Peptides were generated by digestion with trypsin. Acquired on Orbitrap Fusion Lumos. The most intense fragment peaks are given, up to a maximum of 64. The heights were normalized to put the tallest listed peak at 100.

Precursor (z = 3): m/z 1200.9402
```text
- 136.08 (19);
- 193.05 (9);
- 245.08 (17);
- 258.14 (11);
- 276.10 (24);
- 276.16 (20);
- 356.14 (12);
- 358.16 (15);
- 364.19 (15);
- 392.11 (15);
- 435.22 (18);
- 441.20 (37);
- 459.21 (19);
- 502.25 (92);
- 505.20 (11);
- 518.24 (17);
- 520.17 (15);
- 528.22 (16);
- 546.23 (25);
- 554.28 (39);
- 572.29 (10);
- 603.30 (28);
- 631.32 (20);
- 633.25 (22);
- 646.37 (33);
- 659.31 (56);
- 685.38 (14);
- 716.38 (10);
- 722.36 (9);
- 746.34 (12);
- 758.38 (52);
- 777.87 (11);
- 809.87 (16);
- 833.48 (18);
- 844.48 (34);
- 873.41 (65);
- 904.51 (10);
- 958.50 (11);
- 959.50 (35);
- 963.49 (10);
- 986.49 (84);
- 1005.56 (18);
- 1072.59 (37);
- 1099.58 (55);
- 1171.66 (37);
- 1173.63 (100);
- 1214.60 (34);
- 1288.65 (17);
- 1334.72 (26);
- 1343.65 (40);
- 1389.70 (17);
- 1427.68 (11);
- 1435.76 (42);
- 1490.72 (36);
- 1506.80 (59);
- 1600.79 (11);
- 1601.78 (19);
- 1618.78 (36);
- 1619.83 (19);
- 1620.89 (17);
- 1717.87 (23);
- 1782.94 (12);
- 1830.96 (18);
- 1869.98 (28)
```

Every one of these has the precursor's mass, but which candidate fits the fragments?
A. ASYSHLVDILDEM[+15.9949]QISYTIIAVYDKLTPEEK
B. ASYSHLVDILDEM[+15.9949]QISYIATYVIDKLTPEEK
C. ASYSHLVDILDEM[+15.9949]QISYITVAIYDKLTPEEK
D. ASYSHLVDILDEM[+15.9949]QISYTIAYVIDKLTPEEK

B
Ion matches (b and y): 17 for A, 22 for B, 18 for C and 20 for D.

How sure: 99%
Peak labels: 276.16 y2 | 502.25 y4 | 603.30 y5 | 716.38 y6 | 844.48 y7 | 959.50 y8 | 1072.59 y9 | 1171.66 y10 | 1334.72 y11 | 1435.76 y12 | 1506.80 y13 | 1782.94 y15 | 1869.98 y16 | 546.23 b5 | 659.31 b6 | 758.38 b7 | 873.41 b8 | 986.49 b9 | 1099.58 b10 | 1214.60 b11 | 1343.65 b12 | 809.87 b14(2+) | 258.14 y2-H2O | 528.22 b5-H2O | 518.24 a5 | 631.32 a6 | 958.50 a9 | 276.10 int M[+15.9949]Q | 356.14 int PEE | 364.19 int ISY | 392.11 int DEM[+15.9949] | 435.22 int SYIA | 505.20 int LDEM[+15.9949] | 520.17 int DEM[+15.9949]Q | 136.08 imm Y
Apparently also in the isolation window: DELTILVQTTDPLTSEPFNLR/2 at m/z 1201.62, with 245.08 b2 | 358.16 b3 | 459.21 b4 | 572.29 b5 | 646.37 y5 | 685.38 b6 | 963.49 y8 | 1173.63 y10 | 1288.65 y11 | 1389.70 y12 | 1717.87 y15 | 1830.96 y16